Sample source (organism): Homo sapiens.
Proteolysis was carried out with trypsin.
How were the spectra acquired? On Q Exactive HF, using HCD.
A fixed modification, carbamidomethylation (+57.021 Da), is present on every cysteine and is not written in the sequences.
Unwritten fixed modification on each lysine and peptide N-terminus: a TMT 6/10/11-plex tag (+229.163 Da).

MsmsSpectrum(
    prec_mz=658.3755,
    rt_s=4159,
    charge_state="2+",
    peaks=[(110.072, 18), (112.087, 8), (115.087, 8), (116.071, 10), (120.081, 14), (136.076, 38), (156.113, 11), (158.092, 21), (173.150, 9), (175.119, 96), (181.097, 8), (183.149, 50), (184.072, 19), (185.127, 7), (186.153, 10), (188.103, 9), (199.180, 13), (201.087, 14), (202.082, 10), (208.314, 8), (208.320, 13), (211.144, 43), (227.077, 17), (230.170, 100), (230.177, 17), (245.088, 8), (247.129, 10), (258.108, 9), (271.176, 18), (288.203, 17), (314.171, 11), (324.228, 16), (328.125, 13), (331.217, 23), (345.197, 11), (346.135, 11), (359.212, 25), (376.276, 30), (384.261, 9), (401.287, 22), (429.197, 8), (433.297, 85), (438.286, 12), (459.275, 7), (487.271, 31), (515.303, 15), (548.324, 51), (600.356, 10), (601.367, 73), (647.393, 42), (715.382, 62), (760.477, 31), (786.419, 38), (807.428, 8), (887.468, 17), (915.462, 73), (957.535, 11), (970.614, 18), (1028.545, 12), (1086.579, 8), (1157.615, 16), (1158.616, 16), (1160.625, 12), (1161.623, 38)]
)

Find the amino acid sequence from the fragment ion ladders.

Precursor neutral mass is 1314.736 Da (m/z 658.3755, charge state 2+).

y ladder as read from the C-terminus, with water plus a proton (19.018) as the base:
y1 175.119: +156.101 = R
y2 288.203: +113.084 = L/I
y3 401.287: +113.084 = L/I
y5 601.367: +200.080 = a gap (could be A + E, in either order)
y? 957.535: +356.168 = an unresolved gap
Gap from the last y ion to MH+: 358.21 = E with the terminal +229.16

Here is the b series, read from the N-terminus and starting from a proton (1.007):
b1 359.212: +358.205 = E with the terminal +229.16
b2 487.271: +128.059 = Q
b3 600.356: +113.085 = L/I
b4 715.382: +115.026 = D
b5 786.419: +71.037 = A
b6 915.462: +129.043 = E
b7 1028.545: +113.083 = L/I
Step from the final b ion to the whole peptide (MH+ - H2O): 269.19 = a gap (could be L/I + R, in either order)

Peptide matched to the spectrum: EQLDAELLR, computed mass 1314.735 Da. Telling L from I takes more than these masses.

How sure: 99%
Labelled peaks: {"imm(R-NH3)": 112.087, "y1-NH3": 158.092, "y1": 175.119, "whole tag": 230.170, "y2-NH3": 271.176, "y2": 288.203, "int. AEL": 314.171, "a1": 331.217, "b1": 359.212, "y3-NH3": 384.261, "y3": 401.287, "int. LDAE": 429.197, "a2": 459.275, "b2": 487.271, "b3": 600.356, "y5": 601.367, "b4": 715.382, "b5": 786.419, "a6": 887.468, "b6": 915.462, "y8": 957.535, "b7": 1028.545}